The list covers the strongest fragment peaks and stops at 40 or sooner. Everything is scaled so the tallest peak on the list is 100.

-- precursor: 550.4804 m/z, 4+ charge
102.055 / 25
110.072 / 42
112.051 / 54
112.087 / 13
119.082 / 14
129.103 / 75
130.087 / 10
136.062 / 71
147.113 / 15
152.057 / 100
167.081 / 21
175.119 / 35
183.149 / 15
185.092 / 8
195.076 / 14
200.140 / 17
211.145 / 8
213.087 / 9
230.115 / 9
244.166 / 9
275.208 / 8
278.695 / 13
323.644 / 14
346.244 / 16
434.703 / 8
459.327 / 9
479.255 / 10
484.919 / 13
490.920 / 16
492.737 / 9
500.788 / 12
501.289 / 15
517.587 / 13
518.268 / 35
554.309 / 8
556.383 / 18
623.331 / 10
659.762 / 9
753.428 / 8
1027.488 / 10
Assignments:
* 147.113 = y1
* 275.208 = y2
* 346.244 = y3
* 459.327 = y4
* 556.383 = y5
* 278.695 = y5²⁺
* 230.115 = b2
* 623.331 = b5
* 129.103 = y1-H2O
* 130.087 = y1-NH3
* 213.087 = b2-NH3
* 102.055 = imm(E)
* 110.072 = imm(H)
Plausible peptides:
1. TQHKQPDS(ph)DS(ph)DDEPIAKK 90%
Modifications: phosphorylation on S8 and phosphorylation on S10 | Precursor error: -0.2 ppm | Matched intensity: 32% | Backbone bonds with an ion: 7 of 17 | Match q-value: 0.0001 | Protein match: DNA topoisomerase I (NCU09118, V5IQ16) | Measured neutral mass: 2197.892 Da | Order not shown by the fragments: T1-Q2, H3-Q5, P6-E13

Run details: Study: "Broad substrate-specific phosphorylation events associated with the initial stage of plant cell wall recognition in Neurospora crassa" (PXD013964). The sample material stems from Neurospora crassa. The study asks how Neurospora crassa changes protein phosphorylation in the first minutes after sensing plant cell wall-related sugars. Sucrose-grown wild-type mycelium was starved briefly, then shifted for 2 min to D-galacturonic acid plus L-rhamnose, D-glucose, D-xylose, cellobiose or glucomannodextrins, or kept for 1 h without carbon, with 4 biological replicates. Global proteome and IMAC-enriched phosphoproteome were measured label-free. Peptides were generated by digestion with trypsin. Measurements were performed with Q Exactive as the instrument.